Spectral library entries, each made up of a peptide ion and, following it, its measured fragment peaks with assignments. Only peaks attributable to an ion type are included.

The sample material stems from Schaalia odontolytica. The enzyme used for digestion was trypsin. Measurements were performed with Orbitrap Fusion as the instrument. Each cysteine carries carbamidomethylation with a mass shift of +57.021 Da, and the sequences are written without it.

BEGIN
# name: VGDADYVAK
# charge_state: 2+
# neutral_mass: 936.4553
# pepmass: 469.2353
       mz  Relative       ion
-----------------------------
  129.102        98        a2
  130.086        23    y1-NH3
  136.076       164    imm(Y)
  147.113        65        y1
  157.097        77        b2
  218.150        90        y2
  272.124        25        b3
  302.098        40   int DAD
  317.218        78        y3
  350.134        28   int ADY
  359.120        37  int GDAD
  378.166        20   int DYV
  465.160        48  int DADY
  480.281       103        y4
  593.252        28        a6
  595.307        72        y5
  621.251        76        b6
  666.345       186        y6
  781.372       280        y7
  820.385        27    y8-H2O
  838.393      1000        y8
END
Est. probability: 99%

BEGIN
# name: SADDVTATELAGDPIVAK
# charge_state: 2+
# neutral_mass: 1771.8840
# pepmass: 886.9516
       mz  Relative       ion
-----------------------------
  129.101        22    y1-H2O
  147.112        45        y1
  159.076        84        b2
  183.149        39 int PI-CO
  200.138        22    y2-H2O
  201.122        25    y2-NH3
  211.143        44    int PI
  218.150       127        y2
  231.060        29    int DD
  274.103        62        b3
  284.122        28 int ATE-H2O
  302.097        40   int ADD
  302.134        24   int ATE
  310.213        53   int PIV
  317.218       128        y3
  330.128        31   int DDV
  371.119        76    b4-H2O
  381.249        40  int PIVA
  389.129       341        b4
  460.205       178        a5
  470.190        21    b5-H2O
  488.196       145        b5
  527.354       948        y5
  571.233        85    b6-H2O
  589.247        89        b6
  642.274        92    b7-H2O
  642.378        20        y6
  660.278        44        b7
  699.403       520        y7
  743.322        25    b8-H2O
  761.333        30        b8
  770.439       502        y8
  872.362        93    b9-H2O
  883.525       437        y9
  890.373        32        b9
  985.441        31   b10-H2O
 1003.462        36       b10
 1012.566       359       y10
 1056.484        38   b11-H2O
 1113.614       854       y11
 1166.635        33   y12-H2O
 1184.651       582       y12
 1268.671        45   y13-NH3
 1285.699      1000       y13
 1384.761        41       y14
END
Est. probability: 99%